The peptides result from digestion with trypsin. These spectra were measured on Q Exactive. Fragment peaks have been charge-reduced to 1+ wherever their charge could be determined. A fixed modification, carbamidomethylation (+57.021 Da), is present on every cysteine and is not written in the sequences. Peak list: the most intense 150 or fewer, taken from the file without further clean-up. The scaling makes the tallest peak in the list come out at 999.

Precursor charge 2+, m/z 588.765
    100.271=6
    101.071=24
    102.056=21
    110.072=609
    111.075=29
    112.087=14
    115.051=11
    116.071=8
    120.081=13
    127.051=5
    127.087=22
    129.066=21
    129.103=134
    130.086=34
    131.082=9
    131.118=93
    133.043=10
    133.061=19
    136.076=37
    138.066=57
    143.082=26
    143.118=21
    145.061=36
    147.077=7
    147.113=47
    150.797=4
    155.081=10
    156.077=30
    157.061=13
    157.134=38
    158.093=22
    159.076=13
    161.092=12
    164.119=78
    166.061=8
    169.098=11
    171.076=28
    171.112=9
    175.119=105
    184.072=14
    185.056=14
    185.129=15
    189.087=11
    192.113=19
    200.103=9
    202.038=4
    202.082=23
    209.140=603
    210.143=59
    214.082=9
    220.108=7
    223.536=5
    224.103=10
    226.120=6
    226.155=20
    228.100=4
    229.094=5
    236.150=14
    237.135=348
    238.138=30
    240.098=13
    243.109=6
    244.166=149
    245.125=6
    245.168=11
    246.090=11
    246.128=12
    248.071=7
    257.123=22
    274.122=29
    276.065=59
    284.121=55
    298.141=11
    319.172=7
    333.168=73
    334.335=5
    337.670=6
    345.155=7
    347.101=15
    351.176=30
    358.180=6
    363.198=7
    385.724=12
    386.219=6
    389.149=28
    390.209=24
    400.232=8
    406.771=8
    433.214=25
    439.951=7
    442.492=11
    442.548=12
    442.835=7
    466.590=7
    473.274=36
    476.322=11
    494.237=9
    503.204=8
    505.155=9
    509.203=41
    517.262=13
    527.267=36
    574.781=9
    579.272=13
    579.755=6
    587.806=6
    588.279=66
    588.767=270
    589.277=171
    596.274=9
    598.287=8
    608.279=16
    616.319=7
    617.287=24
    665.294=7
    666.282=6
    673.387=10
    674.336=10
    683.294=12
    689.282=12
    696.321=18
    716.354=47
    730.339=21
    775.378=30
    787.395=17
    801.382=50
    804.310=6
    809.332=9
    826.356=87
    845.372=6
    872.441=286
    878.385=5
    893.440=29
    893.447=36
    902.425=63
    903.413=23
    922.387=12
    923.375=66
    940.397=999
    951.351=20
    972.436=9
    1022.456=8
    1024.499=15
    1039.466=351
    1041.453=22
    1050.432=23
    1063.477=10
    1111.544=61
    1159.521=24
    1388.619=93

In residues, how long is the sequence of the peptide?
It has 10 residues.

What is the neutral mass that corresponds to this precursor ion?
Applying (m/z − 1.00728) × 2 yields 1175.515 Da.

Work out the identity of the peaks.
940.397  y8
110.072  immonium H
209.140  a2
1039.466  y9
237.135  b2
588.767  precursor 2+
175.119  y1
826.356  y7
333.168  b3-H2O
923.375  y8-NH3
210.143  a2 isotope
351.176  b3
238.138  b2 isotope
111.075  immonium H isotope
171.076  int. TS-H2O
202.082  int. SN
158.093  y1-NH3
608.279  y5
112.087  immonium R-NH3
184.072  int. SN-H2O
683.294  b6
161.092  int. TS-CO
922.387  y8-H2O
189.087  int. TS
246.090  int. NM
494.237  y4
809.332  y7-NH3
363.198  y3
245.125  y2-NH3
579.755  precursor-H2O 2+

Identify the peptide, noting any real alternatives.
* HVNMSNMTSR, probability 99%

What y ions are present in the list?
y1, y3, y4, y5, y7, y8 and y9.

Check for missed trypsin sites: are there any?
No, none.